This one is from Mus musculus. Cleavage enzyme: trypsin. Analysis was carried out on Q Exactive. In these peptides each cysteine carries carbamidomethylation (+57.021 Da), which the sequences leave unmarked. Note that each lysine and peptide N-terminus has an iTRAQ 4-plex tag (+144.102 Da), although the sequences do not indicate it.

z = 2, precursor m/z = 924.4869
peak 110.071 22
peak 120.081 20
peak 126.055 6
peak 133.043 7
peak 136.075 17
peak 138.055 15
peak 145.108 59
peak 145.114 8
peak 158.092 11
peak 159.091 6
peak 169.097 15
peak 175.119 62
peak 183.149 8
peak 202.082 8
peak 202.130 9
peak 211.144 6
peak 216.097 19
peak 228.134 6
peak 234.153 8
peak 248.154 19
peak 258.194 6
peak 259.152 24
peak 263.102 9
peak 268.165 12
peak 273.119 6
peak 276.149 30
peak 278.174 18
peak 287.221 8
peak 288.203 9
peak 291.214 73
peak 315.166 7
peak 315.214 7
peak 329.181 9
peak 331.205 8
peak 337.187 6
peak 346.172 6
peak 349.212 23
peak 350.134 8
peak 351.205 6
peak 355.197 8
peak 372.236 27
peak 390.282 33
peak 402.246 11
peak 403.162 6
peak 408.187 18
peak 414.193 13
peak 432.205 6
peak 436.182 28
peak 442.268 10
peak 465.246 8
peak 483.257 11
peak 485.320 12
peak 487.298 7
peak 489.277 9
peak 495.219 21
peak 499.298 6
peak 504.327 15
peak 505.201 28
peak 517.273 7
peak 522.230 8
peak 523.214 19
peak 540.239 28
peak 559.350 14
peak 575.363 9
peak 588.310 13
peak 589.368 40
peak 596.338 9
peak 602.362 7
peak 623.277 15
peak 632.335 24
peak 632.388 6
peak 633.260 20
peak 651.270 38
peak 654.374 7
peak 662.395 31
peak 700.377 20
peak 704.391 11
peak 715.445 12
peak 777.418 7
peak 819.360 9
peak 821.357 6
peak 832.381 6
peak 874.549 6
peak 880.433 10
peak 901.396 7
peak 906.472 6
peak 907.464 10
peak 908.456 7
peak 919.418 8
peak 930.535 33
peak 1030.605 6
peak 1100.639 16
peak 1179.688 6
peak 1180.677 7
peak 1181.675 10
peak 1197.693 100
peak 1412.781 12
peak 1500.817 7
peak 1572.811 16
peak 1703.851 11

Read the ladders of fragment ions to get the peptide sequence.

Precursor: m/z 924.4869; charge: 2+; neutral mass: 1846.959 Da.

y ladder as read from the C-terminus, with water plus a proton (19.018) as the base:
y1 175.119: +156.101 = R
y2 288.203: +113.084 = L/I
y3 402.246: +114.043 = N
y4 489.277: +87.031 = S
y5 602.362: +113.085 = L/I
y6 715.445: +113.083 = L/I
y8 930.535: +215.090 = possibly N + T, or Q + S
y10 1100.639: +170.104 = possibly A + V, or G + L/I
y11 1197.693: +97.054 = P
y13 1412.781: +215.088 = possibly N + T, or Q + S
y14 1572.811: +160.030 = C(+57.02)
From the final y ion to the full peptide (MH+): 275.16 = M with the terminal +144.10

Take a proton (1.007) as the start and read the b series from the N-terminus:
b1 276.149: +275.142 = M with the terminal +144.10
b2 436.182: +160.033 = C(+57.02)
b3 523.214: +87.032 = S
b4 651.270: +128.056 = Q
b6 819.360: +168.090 = possibly A + P

The complement of y 1100.639 lies 71.03 from b 819.360: A
The complement of y 930.535 lies 99.08 from b 819.360: V

That gives MCSQPAV{215.090}LLSNLR; these steps do not settle the rest. Any L could be I.

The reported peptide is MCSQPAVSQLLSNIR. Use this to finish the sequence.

The gap of 215.090 is SQ, calculated 215.091.
Whole peptide: calculated 1846.952 Da, measured 1846.959.

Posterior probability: 0.99
Identified fragments: y1 at 175.119, y2 at 288.203, y3 at 402.246, y4 at 489.277, y5 at 602.362, y6 at 715.445, y8 at 930.535, y10 at 1100.639, y11 at 1197.693, y13 at 1412.781, y14 at 1572.811, b1 at 276.149, b2 at 436.182, b3 at 523.214, b4 at 651.270, b6 at 819.360, y1-NH3 at 158.092, y11-H2O at 1179.688, y11-NH3 at 1180.677, y12-H2O^2 at 654.374, b3-H2O at 505.201, b4-H2O at 633.260, b7-NH3 at 901.396, a1 at 248.154, a2 at 408.187, a3 at 495.219, a4 at 623.277, internal PAV at 268.165, internal VSQ at 315.166, internal SQL at 329.181, internal PAVS at 355.197, internal SQLL at 442.268, internal PAVSQ at 483.257, internal PAVSQL at 596.338, imm. C(cam) at 133.043, tag ion at 145.108, y11-NH3 iso1 at 1181.675